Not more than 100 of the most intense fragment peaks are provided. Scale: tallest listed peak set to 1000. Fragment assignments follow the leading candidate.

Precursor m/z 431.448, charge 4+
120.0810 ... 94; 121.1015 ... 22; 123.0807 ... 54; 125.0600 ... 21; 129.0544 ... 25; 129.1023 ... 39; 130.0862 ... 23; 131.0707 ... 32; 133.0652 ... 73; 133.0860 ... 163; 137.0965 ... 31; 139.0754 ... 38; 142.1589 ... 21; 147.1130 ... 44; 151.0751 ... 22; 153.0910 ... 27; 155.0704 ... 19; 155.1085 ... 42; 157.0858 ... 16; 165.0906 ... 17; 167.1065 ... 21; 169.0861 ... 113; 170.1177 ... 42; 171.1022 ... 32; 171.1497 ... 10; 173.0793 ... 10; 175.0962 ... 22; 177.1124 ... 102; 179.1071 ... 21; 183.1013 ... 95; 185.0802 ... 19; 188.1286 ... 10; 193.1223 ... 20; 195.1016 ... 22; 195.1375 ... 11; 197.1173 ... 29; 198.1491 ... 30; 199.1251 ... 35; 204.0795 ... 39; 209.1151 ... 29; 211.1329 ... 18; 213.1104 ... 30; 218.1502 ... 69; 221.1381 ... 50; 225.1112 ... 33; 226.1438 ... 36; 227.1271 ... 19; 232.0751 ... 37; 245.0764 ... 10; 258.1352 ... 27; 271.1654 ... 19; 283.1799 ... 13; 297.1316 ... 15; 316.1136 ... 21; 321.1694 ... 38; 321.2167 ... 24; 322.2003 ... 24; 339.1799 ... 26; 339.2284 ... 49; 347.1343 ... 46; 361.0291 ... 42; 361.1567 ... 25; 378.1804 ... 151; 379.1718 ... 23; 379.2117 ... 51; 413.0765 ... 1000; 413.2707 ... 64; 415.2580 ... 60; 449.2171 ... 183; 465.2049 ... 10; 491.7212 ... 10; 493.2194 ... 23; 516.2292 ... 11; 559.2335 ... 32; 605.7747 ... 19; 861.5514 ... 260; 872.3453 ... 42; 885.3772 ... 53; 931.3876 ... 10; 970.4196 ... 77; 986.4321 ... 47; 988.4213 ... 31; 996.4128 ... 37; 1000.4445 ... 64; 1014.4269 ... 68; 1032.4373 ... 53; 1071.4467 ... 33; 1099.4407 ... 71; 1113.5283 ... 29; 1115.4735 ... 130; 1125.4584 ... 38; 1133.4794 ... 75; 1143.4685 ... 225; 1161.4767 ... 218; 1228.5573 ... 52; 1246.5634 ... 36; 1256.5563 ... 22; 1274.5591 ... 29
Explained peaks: nothing assigned
Likeliest peptide: unidentified

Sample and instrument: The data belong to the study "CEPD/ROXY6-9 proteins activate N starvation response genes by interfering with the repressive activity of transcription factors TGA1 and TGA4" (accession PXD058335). Sample: Arabidopsis thaliana. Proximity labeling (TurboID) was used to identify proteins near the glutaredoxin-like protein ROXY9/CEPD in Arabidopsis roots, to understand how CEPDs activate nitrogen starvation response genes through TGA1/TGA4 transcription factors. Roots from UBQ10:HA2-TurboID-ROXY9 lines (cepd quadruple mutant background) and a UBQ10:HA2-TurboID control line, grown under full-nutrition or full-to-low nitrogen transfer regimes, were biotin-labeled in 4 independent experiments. Enzymatic digestion was performed using trypsin. The instrument in this experiment was Q Exactive HF. Fragments with a clear isotope pattern were recalculated as singly charged ions.